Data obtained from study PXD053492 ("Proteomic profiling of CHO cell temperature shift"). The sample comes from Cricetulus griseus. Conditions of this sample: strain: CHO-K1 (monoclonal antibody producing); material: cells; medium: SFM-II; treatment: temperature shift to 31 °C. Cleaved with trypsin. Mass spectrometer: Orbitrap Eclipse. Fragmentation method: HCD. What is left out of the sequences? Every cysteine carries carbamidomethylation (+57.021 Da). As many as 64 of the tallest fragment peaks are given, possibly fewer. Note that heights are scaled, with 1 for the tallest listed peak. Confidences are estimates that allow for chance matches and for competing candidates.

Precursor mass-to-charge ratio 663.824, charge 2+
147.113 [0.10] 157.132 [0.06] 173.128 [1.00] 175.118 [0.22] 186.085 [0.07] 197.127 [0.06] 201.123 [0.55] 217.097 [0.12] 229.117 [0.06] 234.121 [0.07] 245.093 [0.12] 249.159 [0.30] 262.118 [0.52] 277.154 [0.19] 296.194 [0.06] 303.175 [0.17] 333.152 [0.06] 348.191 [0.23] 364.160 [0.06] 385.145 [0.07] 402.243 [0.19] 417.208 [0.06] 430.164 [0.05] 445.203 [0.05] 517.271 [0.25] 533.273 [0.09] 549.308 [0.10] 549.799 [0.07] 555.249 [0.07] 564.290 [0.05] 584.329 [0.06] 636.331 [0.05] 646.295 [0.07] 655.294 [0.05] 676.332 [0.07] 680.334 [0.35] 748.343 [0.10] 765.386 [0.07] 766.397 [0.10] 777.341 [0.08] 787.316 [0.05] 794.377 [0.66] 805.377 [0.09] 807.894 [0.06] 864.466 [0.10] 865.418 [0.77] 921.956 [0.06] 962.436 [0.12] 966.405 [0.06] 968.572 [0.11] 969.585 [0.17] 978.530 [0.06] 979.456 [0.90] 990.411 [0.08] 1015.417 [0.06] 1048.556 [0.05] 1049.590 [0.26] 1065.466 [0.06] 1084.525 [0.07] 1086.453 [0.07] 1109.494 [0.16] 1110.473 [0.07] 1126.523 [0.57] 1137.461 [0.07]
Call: SLFNANYDVQR
Certainty: 0.99
Other candidates: none close
Modified residues: none | Formula: C58H87N17O19 | Monoisotopic mass: 1325.6364 Da | Explained intensity: 65% | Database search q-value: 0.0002 | Taxon: Cricetulus griseus | Residues the ladder does not order: S1-L2
Matched peaks:
* 175.118 = y_1+
* 303.175 = y_2+
* 402.243 = y_3+
* 517.271 = y_4+
* 680.334 = y_5+
* 794.377 = y_6+
* 865.418 = y_7+
* 979.456 = y_8+
* 1126.523 = y_9+
* 201.123 = b_2+
* 348.191 = b_3+
* 533.273 = b_5+
* 962.436 = y_8-NH3+
* 1109.494 = y_9-NH3+
* 555.249 = y_9-NH3++
* 445.203 = b_4-NH3+
* 173.128 = a_2+
* 186.085 = internal NA
* 234.121 = internal FN-CO
* 262.118 = internal FN
* 333.152 = internal FNA